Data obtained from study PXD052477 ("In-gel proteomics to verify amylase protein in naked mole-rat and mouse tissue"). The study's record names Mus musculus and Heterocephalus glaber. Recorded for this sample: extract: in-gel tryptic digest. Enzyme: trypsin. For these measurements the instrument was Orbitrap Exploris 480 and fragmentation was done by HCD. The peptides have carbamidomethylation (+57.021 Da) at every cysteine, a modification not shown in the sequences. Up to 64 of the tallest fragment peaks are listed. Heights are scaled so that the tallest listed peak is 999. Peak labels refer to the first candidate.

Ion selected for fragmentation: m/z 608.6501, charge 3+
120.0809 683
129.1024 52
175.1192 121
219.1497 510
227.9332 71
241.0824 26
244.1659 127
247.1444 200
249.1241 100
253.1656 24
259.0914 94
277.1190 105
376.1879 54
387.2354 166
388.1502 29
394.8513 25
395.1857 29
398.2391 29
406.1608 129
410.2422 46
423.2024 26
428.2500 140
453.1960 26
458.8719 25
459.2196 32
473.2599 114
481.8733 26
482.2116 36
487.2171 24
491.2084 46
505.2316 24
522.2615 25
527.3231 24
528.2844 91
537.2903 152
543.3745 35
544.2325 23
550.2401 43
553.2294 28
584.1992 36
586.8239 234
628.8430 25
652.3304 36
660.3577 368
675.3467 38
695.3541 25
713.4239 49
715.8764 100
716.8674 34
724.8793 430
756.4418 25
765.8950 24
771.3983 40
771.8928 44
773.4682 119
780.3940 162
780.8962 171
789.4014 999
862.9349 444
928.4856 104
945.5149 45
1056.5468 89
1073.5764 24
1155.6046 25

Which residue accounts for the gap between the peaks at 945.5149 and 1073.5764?
A gap of 128.0615 fits glutamine (Q), residue mass 128.0586.

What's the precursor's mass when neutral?
It comes to 1822.928 Da, via (m/z − 1.00728) × 3.

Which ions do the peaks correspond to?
[(175.12, "y1+ +R"), (543.37, "y4+ +VLR"), (773.47, "y6+ +TE"), (387.24, "y6++"), (945.51, "y8+ +GD"), (473.26, "y8++"), (1073.58, "y9+ +Q"), (537.29, "y9++"), (586.82, "y10++ +V"), (660.36, "y11++ +F"), (724.88, "y12++ +E"), (789.40, "y13++ +E"), (862.93, "y14++ +F"), (247.14, "b2+ +VF"), (376.19, "b3+ +E"), (505.23, "b4+ +E"), (756.44, "y6-NH3+"), (928.49, "y8-NH3+"), (1056.55, "y9-NH3+"), (528.28, "y9-H2O++"), (1155.60, "y10-NH3+"), (715.88, "y12-H2O++"), (780.39, "y13-H2O++"), (487.22, "b4-H2O+"), (219.15, "a2+"), (241.08, "int EE-H2O"), (249.12, "int FE-CO"), (259.09, "int EE"), (277.12, "int FE"), (388.15, "int FEE-H2O"), (406.16, "int FEE"), (553.23, "int FEEF"), (120.08, "Imm-F"), (780.90, "y13-H2O++ 13C")]

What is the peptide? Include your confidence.
VFEEFVQGDTEVLRR
Confidence in the match: very high, 99%
Competing matches: none close

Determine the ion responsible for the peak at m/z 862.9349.
At m/z 862.9349: y14++, corresponding to the last 14 residues (FEEFVQGDTEVLRR), charge 2+.